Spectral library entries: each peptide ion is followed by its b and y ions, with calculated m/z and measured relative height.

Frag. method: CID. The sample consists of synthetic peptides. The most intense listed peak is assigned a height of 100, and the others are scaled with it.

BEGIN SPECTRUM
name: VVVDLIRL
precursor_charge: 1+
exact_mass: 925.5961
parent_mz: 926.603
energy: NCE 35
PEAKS
mz[288.203]=2 y2,
mz[401.287]=26 y3,
mz[413.239]=7 b4,
mz[514.371]=100 y4,
mz[526.324]=17 b5,
mz[629.398]=7 y5,
mz[639.408]=7 b6,
mz[728.466]=2 y6,
mz[795.509]=37 b7,
mz[827.535]=2 y7
END SPECTRUM

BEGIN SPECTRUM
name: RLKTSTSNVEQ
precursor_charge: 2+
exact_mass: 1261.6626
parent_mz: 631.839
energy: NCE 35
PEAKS
mz[270.192]=6 b2,
mz[276.119]=10 y2,
mz[375.187]=5 y3,
mz[398.287]=14 b3,
mz[444.749]=2 b8++,
mz[489.230]=3 y4,
mz[494.283]=7 b9++,
mz[497.246]=3 y9++,
mz[499.335]=10 b4,
mz[553.788]=3 y10++,
mz[558.804]=100 b10++,
mz[576.262]=11 y5,
mz[586.367]=5 b5,
mz[687.415]=7 b6,
mz[774.447]=7 b7,
mz[865.390]=4 y8,
mz[888.490]=23 b8,
mz[987.558]=81 b9,
mz[993.485]=5 y9,
mz[1116.601]=44 b10
END SPECTRUM

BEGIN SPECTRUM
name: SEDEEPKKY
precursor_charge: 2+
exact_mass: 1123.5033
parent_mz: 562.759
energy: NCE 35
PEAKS
mz[182.081]=7 y1,
mz[217.082]=29 b2,
mz[310.176]=30 y2,
mz[332.109]=27 b3,
mz[397.208]=6 y6++,
mz[438.271]=5 y3,
mz[454.722]=66 y7++,
mz[461.151]=11 b4,
mz[472.222]=6 b8++,
mz[519.243]=9 y8++,
mz[535.324]=100 y4,
mz[590.194]=12 b5,
mz[664.366]=24 y5,
mz[687.247]=1 b6,
mz[793.409]=29 y6,
mz[815.342]=6 b7,
mz[908.436]=58 y7,
mz[943.437]=29 b8
END SPECTRUM

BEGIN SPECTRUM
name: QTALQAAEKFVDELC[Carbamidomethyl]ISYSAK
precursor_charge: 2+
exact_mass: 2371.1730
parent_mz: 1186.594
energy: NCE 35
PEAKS
mz[468.245]=5 y4,
mz[542.293]=4 b5,
mz[544.790]=2 b10++,
mz[555.277]=23 y5,
mz[594.325]=2 b11++,
mz[613.330]=2 b6,
mz[642.811]=2 y11++,
mz[651.838]=2 b12++,
mz[668.361]=13 y6,
mz[684.367]=4 b7,
mz[716.359]=2 b13++,
mz[780.392]=3 y13++,
mz[813.410]=12 b8,
mz[828.392]=22 y7,
mz[844.914]=4 y14++,
mz[880.432]=4 y15++,
mz[909.459]=4 b16++,
mz[915.951]=11 y16++,
mz[941.476]=25 y8,
mz[952.975]=3 b17++,
mz[979.980]=5 y17++,
mz[1034.506]=5 b18++,
mz[1036.522]=20 y18++,
mz[1070.519]=100 y9,
mz[1072.041]=54 y19++,
mz[1088.573]=11 b10,
mz[1113.541]=17 b20++,
mz[1122.564]=31 y20++,
mz[1185.546]=2 y10,
mz[1284.614]=35 y11,
mz[1302.669]=32 b12,
mz[1431.711]=52 b13,
mz[1544.796]=5 b14,
mz[1559.777]=35 y13,
mz[1688.820]=21 y14,
mz[1704.826]=4 b15,
mz[1759.857]=16 y15,
mz[1817.910]=6 b16,
mz[1830.894]=13 y16,
mz[1904.942]=2 b17,
mz[1958.953]=3 y17
END SPECTRUM

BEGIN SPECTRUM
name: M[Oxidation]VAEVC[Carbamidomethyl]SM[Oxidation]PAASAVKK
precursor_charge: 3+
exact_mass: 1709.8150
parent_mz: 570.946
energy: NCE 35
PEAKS
mz[247.111]=6 b2,
mz[318.148]=4 b3,
mz[386.240]=5 y8++,
mz[447.191]=2 b4,
mz[459.758]=1 y9++,
mz[503.273]=3 y10++,
mz[532.345]=2 y5,
mz[546.259]=2 b5,
mz[583.289]=8 y11++,
mz[603.382]=3 y6,
mz[632.823]=8 y12++,
mz[697.344]=22 y13++,
mz[706.290]=2 b6,
mz[732.863]=100 y14++,
mz[771.472]=15 y8,
mz[782.397]=6 y15++,
mz[940.357]=2 b8
END SPECTRUM

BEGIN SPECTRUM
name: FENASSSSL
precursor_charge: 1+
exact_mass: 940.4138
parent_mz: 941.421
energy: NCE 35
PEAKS
mz[277.118]=5 b2,
mz[306.166]=5 y3,
mz[391.161]=8 b3,
mz[462.198]=38 b4,
mz[480.230]=27 y5,
mz[549.230]=68 b5,
mz[551.267]=25 y6,
mz[636.262]=30 b6,
mz[665.310]=49 y7,
mz[723.294]=70 b7,
mz[794.353]=15 y8,
mz[810.326]=100 b8
END SPECTRUM

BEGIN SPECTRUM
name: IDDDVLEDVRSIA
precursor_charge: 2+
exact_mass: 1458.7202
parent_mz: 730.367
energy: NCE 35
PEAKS
mz[290.171]=1 y3,
mz[344.145]=2 b3,
mz[446.272]=24 y4,
mz[459.172]=5 b4,
mz[501.285]=1 y9++,
mz[545.341]=13 y5,
mz[558.241]=21 b5,
mz[558.798]=5 y10++,
mz[585.786]=11 b10++,
mz[616.312]=5 y11++,
mz[629.302]=48 b11++,
mz[660.367]=26 y6,
mz[671.325]=100 b6,
mz[673.825]=17 y12++,
mz[685.844]=82 b12++,
mz[789.410]=28 y7,
mz[800.367]=13 b7,
mz[902.494]=46 y8,
mz[915.394]=9 b8,
mz[1001.563]=7 y9,
mz[1014.463]=16 b9,
mz[1116.589]=2 y10,
mz[1170.564]=14 b10,
mz[1231.616]=3 y11,
mz[1257.596]=14 b11
END SPECTRUM

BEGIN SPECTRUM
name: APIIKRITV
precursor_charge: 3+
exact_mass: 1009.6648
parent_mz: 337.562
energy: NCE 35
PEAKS
mz[169.097]=9 b2,
mz[332.218]=2 y3,
mz[365.253]=7 y6++,
mz[421.795]=76 y7++,
mz[447.300]=2 b8++,
mz[470.321]=100 y8++
END SPECTRUM

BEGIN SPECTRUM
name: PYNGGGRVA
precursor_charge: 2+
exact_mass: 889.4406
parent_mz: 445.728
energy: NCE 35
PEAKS
mz[261.123]=34 b2,
mz[351.670]=7 b7++,
mz[375.166]=19 b3,
mz[397.201]=2 y8++,
mz[401.204]=17 b8++,
mz[402.246]=9 y4,
mz[432.188]=4 b4,
mz[459.267]=10 y5,
mz[516.289]=30 y6,
mz[630.332]=100 y7,
mz[702.332]=1 b7,
mz[793.395]=12 y8
END SPECTRUM

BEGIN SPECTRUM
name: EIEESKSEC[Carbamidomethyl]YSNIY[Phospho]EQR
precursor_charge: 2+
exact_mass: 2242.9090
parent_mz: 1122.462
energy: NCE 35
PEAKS
mz[432.220]=18 y3,
mz[466.714]=1 b8++,
mz[501.219]=2 b4,
mz[546.729]=2 b9++,
mz[588.251]=4 b5,
mz[675.250]=79 y4,
mz[716.346]=7 b6,
mz[721.276]=2 y10++,
mz[728.798]=1 b12++,
mz[785.341]=10 b13++,
mz[788.334]=21 y5,
mz[803.378]=8 b7,
mz[828.840]=15 y12++,
mz[872.356]=96 y13++,
mz[902.377]=34 y6,
mz[932.421]=16 b8,
mz[936.877]=36 y14++,
mz[971.377]=13 b15++,
mz[989.409]=63 y7,
mz[1001.398]=13 y15++,
mz[1035.406]=4 b16++,
mz[1057.940]=8 y16++,
mz[1092.451]=11 b9,
mz[1152.472]=37 y8,
mz[1255.515]=9 b10,
mz[1312.503]=45 y9,
mz[1342.547]=4 b11,
mz[1441.545]=10 y10,
mz[1456.590]=3 b12,
mz[1528.577]=100 y11,
mz[1569.674]=20 b13,
mz[1656.672]=6 y12,
mz[1743.704]=8 y13,
mz[1812.703]=3 b14,
mz[1941.746]=3 b15
END SPECTRUM